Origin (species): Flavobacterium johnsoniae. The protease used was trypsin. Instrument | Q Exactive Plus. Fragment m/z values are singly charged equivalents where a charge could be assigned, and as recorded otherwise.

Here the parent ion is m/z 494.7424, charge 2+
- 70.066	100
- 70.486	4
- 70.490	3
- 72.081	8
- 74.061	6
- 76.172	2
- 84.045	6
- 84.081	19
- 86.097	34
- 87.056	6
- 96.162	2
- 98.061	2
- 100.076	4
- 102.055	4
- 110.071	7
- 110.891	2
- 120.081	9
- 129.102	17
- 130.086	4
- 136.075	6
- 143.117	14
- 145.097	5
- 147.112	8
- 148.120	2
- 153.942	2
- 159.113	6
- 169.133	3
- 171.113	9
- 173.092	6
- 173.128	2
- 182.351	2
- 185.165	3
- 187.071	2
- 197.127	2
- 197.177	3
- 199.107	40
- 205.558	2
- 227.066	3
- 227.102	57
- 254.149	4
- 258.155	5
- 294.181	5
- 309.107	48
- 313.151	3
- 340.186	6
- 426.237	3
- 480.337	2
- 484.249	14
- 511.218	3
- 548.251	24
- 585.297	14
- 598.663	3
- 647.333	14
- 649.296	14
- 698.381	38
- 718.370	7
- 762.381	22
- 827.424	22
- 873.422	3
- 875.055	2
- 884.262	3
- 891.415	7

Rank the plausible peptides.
{"PEITPEM[Oxidation]R": "95%"}

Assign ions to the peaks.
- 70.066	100 [imm P]
- 70.486	4 [unknown]
- 70.490	3 [unknown]
- 72.081	8 [unknown]
- 74.061	6 [imm T]
- 76.172	2 [unknown]
- 84.045	6 [imm E-H2O]
- 84.081	19 [unknown]
- 86.097	34 [imm L/I]
- 87.056	6 [unknown]
- 96.162	2 [unknown]
- 98.061	2 [unknown]
- 100.076	4 [unknown]
- 102.055	4 [imm E]
- 110.071	7 [unknown]
- 110.891	2 [unknown]
- 120.081	9 [unknown]
- 129.102	17 [unknown]
- 130.086	4 [unknown]
- 136.075	6 [unknown]
- 143.117	14 [unknown]
- 145.097	5 [unknown]
- 147.112	8 [unknown]
- 148.120	2 [unknown]
- 153.942	2 [unknown]
- 159.113	6 [unknown]
- 169.133	3 [unknown]
- 171.113	9 [unknown]
- 173.092	6 [unknown]
- 173.128	2 [unknown]
- 182.351	2 [unknown]
- 185.165	3 [unknown]
- 187.071	2 [unknown]
- 197.127	2 [unknown]
- 197.177	3 [unknown]
- 199.107	40 [a_2]
- 205.558	2 [unknown]
- 227.066	3 [unknown]
- 227.102	57 [b_2]
- 254.149	4 [unknown]
- 258.155	5 [y_2-CH4SO]
- 294.181	5 [unknown]
- 309.107	48 [unknown]
- 313.151	3 [unknown]
- 340.186	6 [b_3]
- 426.237	3 [unknown]
- 480.337	2 [unknown]
- 484.249	14 [y_4-CH4SO]
- 511.218	3 [unknown]
- 548.251	24 [y_4]
- 585.297	14 [y_5-CH4SO]
- 598.663	3 [unknown]
- 647.333	14 [unknown]
- 649.296	14 [y_5]
- 698.381	38 [y_6-CH4SO]
- 718.370	7 [unknown]
- 762.381	22 [y_6]
- 827.424	22 [y_7-CH4SO]
- 873.422	3 [unknown]
- 875.055	2 [unknown]
- 884.262	3 [unknown]
- 891.415	7 [y_7]

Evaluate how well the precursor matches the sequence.
The m/z calculates to 494.7420, so the error is +0.7 ppm.